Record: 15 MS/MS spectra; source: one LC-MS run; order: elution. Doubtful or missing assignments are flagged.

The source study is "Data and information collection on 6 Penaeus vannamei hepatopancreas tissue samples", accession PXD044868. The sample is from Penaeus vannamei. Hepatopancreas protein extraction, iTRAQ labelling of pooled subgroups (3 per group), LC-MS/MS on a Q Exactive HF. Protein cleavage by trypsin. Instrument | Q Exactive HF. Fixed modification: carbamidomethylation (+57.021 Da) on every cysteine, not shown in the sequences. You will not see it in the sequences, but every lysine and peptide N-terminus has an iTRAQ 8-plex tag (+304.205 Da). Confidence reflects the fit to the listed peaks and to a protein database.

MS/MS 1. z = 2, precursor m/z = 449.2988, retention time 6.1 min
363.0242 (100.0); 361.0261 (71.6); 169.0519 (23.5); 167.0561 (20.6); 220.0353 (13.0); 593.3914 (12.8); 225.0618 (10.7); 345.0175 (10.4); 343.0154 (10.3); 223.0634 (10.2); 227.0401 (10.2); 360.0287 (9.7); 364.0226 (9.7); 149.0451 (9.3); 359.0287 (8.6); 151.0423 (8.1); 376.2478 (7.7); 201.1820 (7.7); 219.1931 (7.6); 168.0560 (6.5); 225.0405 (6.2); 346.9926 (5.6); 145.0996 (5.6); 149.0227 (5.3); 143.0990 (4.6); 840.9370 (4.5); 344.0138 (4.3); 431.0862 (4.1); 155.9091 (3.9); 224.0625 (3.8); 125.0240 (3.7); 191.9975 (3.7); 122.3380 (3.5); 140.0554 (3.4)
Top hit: unassigned
Precursor neutral mass: 896.583 Da

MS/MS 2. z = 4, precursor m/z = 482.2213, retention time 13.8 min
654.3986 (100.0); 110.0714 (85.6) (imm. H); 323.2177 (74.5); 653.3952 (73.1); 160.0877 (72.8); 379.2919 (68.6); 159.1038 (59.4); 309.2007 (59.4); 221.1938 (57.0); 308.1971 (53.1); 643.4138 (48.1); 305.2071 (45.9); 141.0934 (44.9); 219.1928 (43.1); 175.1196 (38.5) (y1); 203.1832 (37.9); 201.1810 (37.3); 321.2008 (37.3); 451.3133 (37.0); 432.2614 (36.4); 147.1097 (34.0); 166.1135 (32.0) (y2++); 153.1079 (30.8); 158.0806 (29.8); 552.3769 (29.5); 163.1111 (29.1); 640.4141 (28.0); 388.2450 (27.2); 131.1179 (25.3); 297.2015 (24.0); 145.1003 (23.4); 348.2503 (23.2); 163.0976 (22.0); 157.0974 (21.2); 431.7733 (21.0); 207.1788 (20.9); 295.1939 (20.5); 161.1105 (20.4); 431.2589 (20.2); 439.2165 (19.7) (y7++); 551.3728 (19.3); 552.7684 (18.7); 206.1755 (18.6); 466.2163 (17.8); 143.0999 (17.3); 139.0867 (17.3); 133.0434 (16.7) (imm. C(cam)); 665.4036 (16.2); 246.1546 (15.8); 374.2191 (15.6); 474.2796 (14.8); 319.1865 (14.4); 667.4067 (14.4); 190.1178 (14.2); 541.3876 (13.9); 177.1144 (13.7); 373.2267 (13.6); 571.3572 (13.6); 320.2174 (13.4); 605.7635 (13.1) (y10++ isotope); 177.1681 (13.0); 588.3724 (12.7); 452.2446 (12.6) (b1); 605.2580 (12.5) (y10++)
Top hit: M[+15.9949]HQCGDGTCIDRR
Estimated confidence: 0.40
Precursor neutral mass: 1924.856 Da

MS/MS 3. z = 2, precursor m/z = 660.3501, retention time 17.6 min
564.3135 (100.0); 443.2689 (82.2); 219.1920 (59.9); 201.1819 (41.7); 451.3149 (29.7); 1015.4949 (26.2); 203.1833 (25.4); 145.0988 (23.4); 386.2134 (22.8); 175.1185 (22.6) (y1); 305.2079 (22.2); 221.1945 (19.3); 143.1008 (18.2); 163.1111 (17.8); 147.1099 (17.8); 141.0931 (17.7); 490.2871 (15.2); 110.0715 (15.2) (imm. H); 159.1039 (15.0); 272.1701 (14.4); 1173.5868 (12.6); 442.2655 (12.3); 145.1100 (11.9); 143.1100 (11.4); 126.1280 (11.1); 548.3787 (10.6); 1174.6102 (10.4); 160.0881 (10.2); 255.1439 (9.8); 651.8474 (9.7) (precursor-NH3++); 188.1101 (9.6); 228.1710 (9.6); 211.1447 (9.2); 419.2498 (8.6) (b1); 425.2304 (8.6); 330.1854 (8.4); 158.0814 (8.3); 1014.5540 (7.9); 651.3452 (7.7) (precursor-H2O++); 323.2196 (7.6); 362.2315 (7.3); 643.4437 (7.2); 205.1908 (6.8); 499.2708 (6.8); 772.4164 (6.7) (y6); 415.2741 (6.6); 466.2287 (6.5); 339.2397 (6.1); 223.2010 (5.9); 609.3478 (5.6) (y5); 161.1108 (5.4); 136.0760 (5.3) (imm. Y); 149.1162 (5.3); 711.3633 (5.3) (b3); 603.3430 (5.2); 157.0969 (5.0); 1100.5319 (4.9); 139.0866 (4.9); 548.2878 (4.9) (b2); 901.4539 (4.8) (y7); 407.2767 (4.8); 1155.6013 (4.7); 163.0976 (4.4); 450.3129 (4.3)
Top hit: NEYHIPSR
Estimated confidence: 0.30
Precursor neutral mass: 1318.686 Da

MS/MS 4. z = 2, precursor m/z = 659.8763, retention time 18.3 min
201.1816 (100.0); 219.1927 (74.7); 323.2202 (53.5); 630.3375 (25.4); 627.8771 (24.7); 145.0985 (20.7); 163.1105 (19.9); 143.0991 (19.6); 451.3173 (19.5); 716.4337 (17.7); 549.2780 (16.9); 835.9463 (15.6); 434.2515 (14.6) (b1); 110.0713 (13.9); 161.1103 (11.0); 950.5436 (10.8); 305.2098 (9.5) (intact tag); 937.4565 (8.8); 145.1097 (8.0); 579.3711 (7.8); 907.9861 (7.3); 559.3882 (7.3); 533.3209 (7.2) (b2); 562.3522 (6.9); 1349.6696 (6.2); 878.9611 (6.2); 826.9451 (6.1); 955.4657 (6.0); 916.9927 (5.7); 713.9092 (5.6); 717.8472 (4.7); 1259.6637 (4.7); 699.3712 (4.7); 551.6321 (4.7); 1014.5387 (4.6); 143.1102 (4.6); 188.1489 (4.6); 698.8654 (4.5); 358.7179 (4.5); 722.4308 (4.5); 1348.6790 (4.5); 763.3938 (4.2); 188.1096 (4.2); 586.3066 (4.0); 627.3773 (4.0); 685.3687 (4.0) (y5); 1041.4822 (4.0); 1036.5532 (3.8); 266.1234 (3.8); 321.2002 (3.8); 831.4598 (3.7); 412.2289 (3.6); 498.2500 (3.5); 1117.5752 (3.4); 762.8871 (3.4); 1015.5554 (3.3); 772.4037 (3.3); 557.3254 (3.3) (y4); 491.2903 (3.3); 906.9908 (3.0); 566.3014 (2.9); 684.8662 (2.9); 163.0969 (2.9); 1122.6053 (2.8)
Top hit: EVTQERPR
Estimated confidence: 0.30
Precursor neutral mass: 1317.738 Da

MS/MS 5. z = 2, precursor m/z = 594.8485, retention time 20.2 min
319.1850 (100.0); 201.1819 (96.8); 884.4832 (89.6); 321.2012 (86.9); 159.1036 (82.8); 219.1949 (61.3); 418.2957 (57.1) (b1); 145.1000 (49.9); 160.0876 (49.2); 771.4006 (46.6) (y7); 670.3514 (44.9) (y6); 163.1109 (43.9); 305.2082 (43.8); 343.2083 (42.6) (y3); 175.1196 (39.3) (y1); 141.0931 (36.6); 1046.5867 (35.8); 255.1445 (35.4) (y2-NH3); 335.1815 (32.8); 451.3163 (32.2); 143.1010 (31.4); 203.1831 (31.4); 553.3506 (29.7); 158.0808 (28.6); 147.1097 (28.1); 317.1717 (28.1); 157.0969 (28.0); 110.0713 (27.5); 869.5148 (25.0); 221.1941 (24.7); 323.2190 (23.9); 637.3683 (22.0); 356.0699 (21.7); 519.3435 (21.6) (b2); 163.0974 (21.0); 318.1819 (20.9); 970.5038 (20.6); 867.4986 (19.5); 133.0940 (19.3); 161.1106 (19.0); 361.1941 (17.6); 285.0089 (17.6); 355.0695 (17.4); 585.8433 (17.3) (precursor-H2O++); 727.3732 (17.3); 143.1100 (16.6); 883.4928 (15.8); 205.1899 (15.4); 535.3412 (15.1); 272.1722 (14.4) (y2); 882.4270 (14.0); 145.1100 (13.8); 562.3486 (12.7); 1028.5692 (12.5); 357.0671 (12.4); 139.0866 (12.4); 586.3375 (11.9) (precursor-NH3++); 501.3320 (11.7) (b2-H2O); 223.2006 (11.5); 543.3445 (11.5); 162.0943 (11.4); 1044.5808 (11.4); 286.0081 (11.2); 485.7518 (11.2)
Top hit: LTPTEAPR
Estimated confidence: 0.70
Precursor neutral mass: 1187.682 Da

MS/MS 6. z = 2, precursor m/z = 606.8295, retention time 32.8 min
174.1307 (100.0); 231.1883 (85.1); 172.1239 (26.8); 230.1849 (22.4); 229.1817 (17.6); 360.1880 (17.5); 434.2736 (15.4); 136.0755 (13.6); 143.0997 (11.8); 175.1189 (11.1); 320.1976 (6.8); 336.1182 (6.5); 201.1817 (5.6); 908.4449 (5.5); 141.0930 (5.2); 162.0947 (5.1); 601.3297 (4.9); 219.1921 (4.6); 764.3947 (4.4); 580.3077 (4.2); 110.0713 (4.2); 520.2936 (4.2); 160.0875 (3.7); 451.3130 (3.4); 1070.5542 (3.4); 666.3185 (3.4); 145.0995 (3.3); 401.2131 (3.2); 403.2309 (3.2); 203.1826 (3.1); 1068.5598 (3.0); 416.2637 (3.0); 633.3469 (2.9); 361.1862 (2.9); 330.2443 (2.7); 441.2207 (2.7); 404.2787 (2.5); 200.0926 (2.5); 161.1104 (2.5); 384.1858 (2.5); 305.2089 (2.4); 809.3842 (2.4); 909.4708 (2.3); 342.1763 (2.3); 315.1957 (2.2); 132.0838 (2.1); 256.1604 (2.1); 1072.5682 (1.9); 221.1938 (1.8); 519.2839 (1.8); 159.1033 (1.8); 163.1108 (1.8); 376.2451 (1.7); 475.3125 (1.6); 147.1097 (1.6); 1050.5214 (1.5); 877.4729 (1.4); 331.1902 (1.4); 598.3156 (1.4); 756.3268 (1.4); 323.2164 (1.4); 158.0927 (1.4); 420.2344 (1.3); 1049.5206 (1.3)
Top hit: not identified
Precursor neutral mass: 1211.644 Da

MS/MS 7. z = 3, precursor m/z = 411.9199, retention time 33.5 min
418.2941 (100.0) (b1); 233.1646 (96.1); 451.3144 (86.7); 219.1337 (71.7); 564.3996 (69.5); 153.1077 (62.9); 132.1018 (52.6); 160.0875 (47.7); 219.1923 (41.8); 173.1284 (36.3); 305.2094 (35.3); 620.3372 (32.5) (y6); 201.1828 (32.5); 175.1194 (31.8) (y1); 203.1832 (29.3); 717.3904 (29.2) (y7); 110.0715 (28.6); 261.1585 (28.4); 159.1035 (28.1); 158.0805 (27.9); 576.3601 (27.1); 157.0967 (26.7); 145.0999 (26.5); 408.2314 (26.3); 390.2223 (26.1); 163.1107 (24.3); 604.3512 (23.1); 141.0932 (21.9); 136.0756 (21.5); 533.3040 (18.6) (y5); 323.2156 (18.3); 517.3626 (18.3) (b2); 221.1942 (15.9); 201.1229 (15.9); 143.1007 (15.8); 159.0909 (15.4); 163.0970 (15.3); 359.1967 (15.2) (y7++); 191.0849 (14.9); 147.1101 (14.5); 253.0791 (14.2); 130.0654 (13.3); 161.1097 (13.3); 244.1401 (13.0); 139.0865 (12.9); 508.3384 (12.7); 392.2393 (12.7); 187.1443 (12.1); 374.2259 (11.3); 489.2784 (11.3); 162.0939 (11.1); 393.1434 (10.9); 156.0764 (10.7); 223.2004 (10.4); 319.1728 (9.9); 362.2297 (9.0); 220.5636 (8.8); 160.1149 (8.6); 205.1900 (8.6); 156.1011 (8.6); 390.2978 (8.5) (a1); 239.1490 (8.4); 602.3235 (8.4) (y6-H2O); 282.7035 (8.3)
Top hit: LVPSSSALR
Estimated confidence: 0.75
Precursor neutral mass: 1232.738 Da

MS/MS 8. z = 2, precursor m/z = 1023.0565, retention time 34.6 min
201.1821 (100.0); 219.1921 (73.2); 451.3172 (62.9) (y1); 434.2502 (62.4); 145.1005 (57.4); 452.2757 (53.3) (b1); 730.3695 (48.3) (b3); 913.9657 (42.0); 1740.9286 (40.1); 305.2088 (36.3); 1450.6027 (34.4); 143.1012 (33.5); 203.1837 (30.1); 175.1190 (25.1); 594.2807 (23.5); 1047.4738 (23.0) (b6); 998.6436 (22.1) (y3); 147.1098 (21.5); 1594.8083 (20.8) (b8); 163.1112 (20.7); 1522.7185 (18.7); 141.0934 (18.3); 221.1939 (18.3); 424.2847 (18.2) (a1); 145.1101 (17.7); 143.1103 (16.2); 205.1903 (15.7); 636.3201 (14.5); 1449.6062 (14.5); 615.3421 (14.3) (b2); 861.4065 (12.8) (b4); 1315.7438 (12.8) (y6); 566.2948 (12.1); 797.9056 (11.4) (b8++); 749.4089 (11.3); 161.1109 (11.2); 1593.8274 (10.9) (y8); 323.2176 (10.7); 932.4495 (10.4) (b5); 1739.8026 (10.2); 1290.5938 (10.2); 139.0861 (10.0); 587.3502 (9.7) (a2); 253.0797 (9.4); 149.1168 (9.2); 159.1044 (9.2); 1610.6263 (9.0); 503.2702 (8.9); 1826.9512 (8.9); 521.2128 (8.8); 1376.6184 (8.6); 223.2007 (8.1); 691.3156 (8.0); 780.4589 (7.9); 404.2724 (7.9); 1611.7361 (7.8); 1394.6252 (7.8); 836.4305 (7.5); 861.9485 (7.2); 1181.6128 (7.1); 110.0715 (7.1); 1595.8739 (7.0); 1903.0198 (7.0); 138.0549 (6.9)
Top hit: FYDMADKDK
Estimated confidence: 0.90
Mods: only the fixed ones
Monoisotopic mass: 2044.1067 Da
Precursor error: -4.1 ppm
Bond coverage: 7 of 8
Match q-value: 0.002
Precursor neutral mass: 2044.098 Da

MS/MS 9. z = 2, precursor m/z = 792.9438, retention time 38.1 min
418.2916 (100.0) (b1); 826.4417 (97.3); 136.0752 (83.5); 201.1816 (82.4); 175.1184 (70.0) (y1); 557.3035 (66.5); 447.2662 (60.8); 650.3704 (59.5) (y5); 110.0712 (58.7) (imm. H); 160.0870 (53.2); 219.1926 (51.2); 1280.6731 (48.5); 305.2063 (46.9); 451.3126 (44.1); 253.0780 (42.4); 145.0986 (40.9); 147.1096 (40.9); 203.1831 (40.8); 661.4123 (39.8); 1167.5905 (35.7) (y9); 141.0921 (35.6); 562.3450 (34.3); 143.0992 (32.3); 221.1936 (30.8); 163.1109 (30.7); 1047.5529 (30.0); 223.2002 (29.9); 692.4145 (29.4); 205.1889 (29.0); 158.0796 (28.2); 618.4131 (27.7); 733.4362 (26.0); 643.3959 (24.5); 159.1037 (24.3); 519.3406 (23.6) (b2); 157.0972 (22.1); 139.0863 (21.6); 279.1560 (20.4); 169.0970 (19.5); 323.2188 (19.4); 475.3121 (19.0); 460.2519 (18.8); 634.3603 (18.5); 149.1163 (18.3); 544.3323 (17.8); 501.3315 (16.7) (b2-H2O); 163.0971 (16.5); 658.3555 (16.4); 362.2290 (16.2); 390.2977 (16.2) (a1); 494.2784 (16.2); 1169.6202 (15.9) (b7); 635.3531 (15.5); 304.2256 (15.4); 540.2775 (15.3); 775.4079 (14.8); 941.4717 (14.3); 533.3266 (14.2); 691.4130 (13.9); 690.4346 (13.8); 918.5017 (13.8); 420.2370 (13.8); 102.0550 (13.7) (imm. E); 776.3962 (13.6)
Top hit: LTTWEPHQLR
Estimated confidence: 0.65
Precursor neutral mass: 1583.873 Da

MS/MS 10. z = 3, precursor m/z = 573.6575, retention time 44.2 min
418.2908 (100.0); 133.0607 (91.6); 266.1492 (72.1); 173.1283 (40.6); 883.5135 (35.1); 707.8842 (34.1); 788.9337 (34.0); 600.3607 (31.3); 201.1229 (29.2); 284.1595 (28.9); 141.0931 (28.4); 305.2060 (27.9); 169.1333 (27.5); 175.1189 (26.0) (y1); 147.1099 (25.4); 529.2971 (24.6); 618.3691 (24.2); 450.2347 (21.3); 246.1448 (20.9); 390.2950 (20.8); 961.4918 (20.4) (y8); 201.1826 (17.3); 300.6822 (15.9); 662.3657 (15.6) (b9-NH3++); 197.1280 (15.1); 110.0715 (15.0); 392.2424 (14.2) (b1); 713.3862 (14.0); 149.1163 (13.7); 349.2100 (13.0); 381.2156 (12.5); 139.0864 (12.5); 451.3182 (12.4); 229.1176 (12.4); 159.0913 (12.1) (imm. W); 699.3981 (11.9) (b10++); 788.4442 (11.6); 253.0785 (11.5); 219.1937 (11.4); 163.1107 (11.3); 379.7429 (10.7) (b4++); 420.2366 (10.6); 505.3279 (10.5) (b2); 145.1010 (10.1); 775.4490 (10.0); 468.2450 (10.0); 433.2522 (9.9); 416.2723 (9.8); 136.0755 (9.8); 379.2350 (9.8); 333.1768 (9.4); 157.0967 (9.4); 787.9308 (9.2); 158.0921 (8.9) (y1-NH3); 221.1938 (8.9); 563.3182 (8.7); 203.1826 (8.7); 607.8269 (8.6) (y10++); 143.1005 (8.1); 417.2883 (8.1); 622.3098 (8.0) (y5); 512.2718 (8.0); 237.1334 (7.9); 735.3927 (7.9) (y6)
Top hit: SIPRPEIWGGFR
Estimated confidence: 0.90
Mods: only the fixed ones
Monoisotopic mass: 1717.9571 Da
Precursor error: -3.7 ppm
Bond coverage: 7 of 11
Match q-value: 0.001
Precursor neutral mass: 1717.951 Da

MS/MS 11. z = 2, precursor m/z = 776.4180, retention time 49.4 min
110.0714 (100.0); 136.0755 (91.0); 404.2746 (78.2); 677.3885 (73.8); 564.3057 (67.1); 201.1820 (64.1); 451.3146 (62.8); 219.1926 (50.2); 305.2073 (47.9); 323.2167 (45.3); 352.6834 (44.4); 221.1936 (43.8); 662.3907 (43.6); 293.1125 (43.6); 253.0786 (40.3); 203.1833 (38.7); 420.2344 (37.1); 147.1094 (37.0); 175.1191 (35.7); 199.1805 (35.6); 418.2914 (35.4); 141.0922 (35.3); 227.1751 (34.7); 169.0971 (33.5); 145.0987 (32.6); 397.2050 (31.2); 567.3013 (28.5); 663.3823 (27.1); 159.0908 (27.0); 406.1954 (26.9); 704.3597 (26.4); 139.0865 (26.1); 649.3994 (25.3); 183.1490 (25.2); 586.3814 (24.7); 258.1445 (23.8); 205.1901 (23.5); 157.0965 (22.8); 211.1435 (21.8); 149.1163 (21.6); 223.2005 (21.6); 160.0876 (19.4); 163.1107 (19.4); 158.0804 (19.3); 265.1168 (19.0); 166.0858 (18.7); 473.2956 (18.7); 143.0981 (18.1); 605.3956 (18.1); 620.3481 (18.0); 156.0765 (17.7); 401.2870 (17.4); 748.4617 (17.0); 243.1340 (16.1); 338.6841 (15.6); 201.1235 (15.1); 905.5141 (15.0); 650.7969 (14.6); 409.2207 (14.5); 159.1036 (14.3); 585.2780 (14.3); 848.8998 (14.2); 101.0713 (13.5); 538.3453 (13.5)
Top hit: not identified
Precursor neutral mass: 1550.821 Da

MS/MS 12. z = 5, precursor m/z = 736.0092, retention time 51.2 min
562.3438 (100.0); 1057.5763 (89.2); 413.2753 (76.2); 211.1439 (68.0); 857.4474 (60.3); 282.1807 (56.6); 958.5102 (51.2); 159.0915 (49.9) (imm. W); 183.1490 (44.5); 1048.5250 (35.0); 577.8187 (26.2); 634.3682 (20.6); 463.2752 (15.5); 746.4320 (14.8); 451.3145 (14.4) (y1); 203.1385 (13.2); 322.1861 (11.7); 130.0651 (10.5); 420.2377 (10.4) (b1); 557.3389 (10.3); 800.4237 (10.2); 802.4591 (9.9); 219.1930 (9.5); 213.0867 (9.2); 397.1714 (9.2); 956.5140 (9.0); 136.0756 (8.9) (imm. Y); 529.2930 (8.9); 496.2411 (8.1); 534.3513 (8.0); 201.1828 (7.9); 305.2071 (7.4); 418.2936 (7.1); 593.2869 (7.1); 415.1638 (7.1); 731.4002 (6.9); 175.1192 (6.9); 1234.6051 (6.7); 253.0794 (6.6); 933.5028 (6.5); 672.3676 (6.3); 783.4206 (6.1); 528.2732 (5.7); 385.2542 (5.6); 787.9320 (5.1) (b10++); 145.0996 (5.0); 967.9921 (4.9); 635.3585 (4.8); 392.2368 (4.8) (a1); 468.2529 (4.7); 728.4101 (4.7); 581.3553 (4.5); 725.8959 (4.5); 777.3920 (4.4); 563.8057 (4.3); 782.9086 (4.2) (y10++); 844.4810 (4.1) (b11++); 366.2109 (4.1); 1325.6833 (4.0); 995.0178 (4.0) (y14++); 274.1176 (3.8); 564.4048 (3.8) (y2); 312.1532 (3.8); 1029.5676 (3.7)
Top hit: DPYGPPGKPGIPDIVDWDVDRVDLK
Estimated confidence: 0.50
Precursor neutral mass: 3675.010 Da

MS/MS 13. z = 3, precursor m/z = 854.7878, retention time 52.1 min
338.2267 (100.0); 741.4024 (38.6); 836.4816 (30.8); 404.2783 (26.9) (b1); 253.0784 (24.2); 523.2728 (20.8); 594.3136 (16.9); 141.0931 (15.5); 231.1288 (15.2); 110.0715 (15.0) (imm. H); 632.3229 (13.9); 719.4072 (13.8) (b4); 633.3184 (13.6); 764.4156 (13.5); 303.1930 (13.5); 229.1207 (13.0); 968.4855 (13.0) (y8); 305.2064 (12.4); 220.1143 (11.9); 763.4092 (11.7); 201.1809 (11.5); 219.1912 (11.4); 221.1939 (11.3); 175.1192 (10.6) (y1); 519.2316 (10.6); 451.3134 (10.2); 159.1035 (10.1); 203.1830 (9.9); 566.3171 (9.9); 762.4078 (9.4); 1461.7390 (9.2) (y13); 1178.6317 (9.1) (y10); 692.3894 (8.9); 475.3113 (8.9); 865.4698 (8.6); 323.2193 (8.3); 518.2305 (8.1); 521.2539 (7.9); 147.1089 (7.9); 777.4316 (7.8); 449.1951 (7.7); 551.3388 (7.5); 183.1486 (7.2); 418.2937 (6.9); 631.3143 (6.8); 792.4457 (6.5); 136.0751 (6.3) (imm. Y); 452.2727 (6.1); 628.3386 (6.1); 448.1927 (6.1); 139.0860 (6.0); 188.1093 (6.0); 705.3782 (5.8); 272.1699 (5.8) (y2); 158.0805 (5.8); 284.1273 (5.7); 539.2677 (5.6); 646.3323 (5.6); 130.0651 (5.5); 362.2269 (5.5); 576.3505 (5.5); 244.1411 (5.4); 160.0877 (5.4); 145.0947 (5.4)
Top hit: VPSMPWVPGEPIPEGLHYPR
Estimated confidence: 0.85
Mods: only the fixed ones
Monoisotopic mass: 2561.3408 Da
Precursor error: +0.3 ppm
Bond coverage: 7 of 19
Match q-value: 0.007
Precursor neutral mass: 2561.342 Da

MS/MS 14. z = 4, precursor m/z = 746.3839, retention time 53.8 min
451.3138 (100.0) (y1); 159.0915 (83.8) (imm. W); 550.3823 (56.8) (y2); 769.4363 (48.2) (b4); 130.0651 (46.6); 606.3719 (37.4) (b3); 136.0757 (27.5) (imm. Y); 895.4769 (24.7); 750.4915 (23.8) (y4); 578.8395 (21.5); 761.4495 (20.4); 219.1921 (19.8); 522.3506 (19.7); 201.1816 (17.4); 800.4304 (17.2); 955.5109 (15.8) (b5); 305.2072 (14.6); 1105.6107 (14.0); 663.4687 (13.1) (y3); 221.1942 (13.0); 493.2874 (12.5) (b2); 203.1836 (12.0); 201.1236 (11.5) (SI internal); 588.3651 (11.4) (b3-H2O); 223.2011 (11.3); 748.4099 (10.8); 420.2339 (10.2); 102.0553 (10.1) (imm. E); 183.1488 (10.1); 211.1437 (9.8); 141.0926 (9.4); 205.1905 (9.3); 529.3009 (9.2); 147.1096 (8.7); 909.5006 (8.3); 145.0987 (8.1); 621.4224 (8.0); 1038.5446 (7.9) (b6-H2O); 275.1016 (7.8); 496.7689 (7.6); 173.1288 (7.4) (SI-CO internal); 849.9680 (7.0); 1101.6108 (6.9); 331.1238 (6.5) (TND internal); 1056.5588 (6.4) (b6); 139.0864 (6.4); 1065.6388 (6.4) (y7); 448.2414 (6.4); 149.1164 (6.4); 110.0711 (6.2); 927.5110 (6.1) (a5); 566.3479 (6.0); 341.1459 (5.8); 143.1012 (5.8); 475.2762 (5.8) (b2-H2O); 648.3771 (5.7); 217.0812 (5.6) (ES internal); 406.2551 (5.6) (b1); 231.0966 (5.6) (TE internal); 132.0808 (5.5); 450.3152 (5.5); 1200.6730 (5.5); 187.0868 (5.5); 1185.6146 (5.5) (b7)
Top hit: TSIYWTESETNDWSDLSLVK
Estimated confidence: 0.99
Mods: only the fixed ones
Monoisotopic mass: 2981.5120 Da
Precursor error: -1.8 ppm
Bond coverage: 12 of 19
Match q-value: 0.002
Precursor neutral mass: 2981.506 Da

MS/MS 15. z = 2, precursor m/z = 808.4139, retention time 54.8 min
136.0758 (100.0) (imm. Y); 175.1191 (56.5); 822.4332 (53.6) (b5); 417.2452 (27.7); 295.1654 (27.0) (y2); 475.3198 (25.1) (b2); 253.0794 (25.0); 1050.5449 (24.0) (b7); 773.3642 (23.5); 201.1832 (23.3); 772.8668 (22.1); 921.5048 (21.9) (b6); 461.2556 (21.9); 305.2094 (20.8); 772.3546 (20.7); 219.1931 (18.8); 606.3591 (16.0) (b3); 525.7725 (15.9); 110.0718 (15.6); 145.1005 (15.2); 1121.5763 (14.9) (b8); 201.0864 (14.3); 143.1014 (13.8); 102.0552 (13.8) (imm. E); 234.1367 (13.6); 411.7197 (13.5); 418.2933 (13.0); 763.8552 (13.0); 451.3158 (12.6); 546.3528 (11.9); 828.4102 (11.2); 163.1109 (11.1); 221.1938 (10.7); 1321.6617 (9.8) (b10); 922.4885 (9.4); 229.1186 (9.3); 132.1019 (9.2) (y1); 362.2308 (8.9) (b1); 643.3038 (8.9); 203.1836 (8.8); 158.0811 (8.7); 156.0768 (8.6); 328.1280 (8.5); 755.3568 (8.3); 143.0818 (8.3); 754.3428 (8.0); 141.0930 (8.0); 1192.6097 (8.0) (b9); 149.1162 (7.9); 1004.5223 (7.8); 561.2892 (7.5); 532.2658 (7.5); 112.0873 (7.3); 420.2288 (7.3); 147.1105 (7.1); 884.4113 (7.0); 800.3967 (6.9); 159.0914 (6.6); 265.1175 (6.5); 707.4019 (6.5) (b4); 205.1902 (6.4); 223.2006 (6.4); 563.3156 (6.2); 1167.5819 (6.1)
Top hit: GIMTDVEAAEYL
Estimated confidence: 0.99
Mods: only the fixed ones
Monoisotopic mass: 1614.8118 Da
Precursor error: +0.9 ppm
Bond coverage: 11 of 11
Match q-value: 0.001
Precursor neutral mass: 1614.813 Da